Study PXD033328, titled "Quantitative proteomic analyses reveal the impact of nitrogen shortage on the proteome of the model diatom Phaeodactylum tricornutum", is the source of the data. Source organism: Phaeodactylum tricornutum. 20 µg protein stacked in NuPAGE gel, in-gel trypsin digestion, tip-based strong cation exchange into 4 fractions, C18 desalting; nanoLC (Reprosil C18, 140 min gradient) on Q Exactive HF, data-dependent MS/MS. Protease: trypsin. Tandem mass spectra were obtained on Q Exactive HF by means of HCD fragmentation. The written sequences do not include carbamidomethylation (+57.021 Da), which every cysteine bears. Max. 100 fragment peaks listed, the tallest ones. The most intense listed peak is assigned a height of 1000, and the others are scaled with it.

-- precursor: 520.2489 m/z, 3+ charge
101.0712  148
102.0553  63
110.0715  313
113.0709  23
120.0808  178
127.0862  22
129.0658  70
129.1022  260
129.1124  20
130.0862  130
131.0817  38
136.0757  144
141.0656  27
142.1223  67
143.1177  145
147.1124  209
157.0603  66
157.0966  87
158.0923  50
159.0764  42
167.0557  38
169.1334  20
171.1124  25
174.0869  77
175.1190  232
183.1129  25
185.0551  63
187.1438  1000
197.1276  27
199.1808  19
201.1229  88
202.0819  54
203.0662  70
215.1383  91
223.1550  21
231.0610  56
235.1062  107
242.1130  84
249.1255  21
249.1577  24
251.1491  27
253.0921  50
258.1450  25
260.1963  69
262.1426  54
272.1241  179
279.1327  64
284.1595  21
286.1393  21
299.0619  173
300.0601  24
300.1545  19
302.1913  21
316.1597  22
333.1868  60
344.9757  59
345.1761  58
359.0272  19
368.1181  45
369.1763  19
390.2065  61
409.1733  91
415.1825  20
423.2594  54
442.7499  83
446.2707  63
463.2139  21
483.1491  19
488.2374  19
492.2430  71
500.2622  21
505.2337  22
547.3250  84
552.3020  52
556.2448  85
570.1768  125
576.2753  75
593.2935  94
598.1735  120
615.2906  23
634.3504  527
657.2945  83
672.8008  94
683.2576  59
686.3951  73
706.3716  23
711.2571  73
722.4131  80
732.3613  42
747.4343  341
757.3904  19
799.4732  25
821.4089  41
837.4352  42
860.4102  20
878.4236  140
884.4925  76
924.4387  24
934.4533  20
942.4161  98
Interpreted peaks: 175.12: y1+ +R; 333.19: y3+ +AS; 446.27: y4+ +L; 634.35: y6+ +ST; 747.43: y7+ +L; 884.49: y8+ +H; 442.75: y8++; 500.26: y9++ +D; 615.29: y11++ +DD; 672.80: y12++ +D; 215.14: b2+ +TL; 158.09: y1-NH3+; 316.16: y3-NH3+; 197.13: b2-H2O+; 187.14: a2+; 368.12: int. DDH; 483.15: int. DDDH; 110.07: immonium H; 129.11: immonium R
Interpretation: TLDDDDHLSTLASR
Confidence: 99%
Elemental formula: C63H103N19O27 | Calculated mass: 1557.7271 Da | Share of listed intensity explained: 37% | Source protein: DUF6824 domain-containing protein (PTTT1_LOCUS39682, A0A8J9TA19) | Location: 99-112 | Measured neutral mass: 1557.725 Da | Residues whose order the peaks leave open: T1-L2, S9-T10, A12-S13